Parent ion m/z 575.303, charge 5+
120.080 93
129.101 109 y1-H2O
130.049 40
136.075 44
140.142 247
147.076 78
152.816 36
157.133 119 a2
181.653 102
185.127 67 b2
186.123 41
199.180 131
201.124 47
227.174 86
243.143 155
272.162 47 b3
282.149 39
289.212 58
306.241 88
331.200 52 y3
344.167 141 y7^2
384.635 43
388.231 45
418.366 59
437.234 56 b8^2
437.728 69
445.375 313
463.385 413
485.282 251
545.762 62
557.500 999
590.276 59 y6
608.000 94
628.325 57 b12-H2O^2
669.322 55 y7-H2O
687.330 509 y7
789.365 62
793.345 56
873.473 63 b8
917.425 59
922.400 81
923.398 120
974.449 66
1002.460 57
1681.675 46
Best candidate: ALSDHHVLLEGTLLKPNM(+15.99)VTPGSDSPK
Confidence in the match: tentative
Lower-ranked matches: none

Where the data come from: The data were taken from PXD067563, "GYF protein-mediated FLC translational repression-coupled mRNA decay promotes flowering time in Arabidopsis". The material is from Arabidopsis thaliana. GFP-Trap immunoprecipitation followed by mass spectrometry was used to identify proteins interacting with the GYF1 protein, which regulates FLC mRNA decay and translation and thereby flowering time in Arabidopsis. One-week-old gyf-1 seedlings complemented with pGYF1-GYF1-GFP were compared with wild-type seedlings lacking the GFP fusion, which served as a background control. The proteins underwent trypsin digestion. Spectra from Orbitrap Eclipse, fragmentation method HCD.